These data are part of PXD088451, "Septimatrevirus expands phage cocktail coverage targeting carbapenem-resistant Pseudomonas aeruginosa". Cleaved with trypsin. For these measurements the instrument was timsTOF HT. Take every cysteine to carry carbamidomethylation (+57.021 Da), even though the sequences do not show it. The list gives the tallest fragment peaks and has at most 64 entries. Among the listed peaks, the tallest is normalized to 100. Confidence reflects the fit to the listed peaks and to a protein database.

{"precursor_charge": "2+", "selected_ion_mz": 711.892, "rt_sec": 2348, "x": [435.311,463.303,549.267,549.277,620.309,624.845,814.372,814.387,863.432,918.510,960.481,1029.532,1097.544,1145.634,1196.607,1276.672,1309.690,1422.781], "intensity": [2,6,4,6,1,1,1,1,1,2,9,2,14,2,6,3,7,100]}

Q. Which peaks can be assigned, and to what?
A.
- 435.311: a4
- 463.303: b4
- 549.277: y9²⁺
- 620.309: y5
- 863.432: y7
- 918.510: b8
- 960.481: y8
- 1029.532: b9-NH3
- 1097.544: y9
- 1145.634: b10
- 1196.607: y10
- 1276.672: b11
- 1309.690: y11
- 1422.781: p

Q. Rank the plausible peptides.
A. ILVHPDKDQVMK, confident, 99%

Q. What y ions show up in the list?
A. y5, y7, y8, y9, y10 and y11.